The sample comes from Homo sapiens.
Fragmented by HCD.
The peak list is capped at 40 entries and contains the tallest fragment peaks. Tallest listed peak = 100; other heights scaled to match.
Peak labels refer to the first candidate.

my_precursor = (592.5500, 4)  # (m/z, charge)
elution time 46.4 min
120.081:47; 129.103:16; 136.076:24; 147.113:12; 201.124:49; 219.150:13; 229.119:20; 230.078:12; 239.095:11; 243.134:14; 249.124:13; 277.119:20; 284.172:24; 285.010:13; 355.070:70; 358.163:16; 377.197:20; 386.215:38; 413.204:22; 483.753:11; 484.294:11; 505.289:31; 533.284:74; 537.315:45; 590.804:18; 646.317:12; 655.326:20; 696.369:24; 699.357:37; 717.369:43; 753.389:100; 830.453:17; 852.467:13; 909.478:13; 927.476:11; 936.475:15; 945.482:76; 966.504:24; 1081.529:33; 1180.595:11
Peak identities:
mz,ion
120.081,immonium F
129.103,y1-H2O
147.113,y1
201.124,int SL
229.119,int LD
230.078,int DGG
243.134,int IE
284.172,y2
358.163,int DIE
377.197,y7²⁺
386.215,b3
413.204,int PSLD
483.753,y10²⁺
484.294,y4
505.289,a4
533.284,b4
590.804,y12²⁺
646.317,y13-H2O²⁺
655.326,y13²⁺
696.369,y6
699.357,b6-H2O
717.369,b6
753.389,y7
830.453,b7
852.467,y8
909.478,y9
927.476,b8-H2O
945.482,b8
966.504,y10
1081.529,y11
1180.595,y12
Leading candidate: RTQFPSLDIEVDGGVGPDTVHK
How sure: 0.90
Close rivals: -
Mods: none; Molecular formula: C103H163N29O35; Error: -6.6 ppm; Matched intensity: 79%; Source protein: Ribulose-phosphate 3-epimerase (RPE, Q96AT9); Protein's organism: Homo sapiens; Order not fixed by the main ion series: R1-Q3, P5-S6, P17-D18, T19-V20